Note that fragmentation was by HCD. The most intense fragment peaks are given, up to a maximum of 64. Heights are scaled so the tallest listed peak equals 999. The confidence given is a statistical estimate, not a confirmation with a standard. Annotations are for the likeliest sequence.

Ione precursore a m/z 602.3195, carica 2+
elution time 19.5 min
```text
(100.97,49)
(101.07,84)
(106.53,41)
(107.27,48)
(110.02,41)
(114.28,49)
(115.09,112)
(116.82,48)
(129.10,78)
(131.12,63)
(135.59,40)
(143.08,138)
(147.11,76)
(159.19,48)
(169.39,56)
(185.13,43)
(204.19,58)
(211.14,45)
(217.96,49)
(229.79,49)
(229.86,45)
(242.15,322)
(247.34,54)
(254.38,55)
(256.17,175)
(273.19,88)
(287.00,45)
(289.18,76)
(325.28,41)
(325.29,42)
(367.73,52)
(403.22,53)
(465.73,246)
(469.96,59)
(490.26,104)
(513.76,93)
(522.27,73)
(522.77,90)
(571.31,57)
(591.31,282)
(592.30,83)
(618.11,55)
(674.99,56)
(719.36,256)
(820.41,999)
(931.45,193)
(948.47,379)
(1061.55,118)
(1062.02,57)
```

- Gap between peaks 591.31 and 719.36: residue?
  The interval measures 128.05 and matches glutamine (Q), residue mass 128.06.

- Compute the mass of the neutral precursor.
  1202.624 Da, where the mass equals 2 times (m/z − 1.00728).

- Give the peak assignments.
  147.11 = y_1+ +K, 289.18 = y_3+ +AA, 490.26 = y_5+ +SN, 591.31 = y_6+ +T, 719.36 = y_7+ +Q, 820.41 = y_8+ +T, 948.47 = y_9+ +Q, 1061.55 = y_10+ +L, 143.08 = b_2+ +AA, 256.17 = b_3+ +L, 129.10 = y_1-H2O+, 931.45 = y_9-NH3+, 465.73 = y_9-H2O++, 522.27 = y_10-H2O++, 522.77 = y_10-NH3++, 115.09 = a_2+, 185.13 = internal AL, 242.15 = internal LQ, 101.07 = imm Q

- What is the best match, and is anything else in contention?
  AALQTQTSNAAK (99%)